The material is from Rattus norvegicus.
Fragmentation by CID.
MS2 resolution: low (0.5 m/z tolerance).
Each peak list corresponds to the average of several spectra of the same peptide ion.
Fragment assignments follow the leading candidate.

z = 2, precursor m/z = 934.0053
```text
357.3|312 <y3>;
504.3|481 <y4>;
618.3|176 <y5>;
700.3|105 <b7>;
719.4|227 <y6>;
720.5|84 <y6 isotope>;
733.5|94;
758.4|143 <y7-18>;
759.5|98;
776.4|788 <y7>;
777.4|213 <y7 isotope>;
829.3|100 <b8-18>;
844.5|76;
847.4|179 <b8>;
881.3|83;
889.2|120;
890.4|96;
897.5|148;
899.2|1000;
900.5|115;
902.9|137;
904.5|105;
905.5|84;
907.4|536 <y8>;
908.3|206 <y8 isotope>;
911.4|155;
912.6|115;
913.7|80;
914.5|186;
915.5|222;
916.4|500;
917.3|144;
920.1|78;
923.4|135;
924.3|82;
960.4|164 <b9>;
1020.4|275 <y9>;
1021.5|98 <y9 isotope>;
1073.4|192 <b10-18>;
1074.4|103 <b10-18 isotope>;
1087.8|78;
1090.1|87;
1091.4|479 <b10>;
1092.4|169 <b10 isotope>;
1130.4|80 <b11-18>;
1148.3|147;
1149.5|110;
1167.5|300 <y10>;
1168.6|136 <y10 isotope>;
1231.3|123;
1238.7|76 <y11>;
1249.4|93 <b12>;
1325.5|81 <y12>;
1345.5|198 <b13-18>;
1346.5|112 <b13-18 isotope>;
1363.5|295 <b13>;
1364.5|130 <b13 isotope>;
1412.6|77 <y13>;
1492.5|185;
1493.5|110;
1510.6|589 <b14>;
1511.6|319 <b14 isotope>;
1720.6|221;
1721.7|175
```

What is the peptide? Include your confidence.
ILDLSSAFLMGTNFPIK (0.99)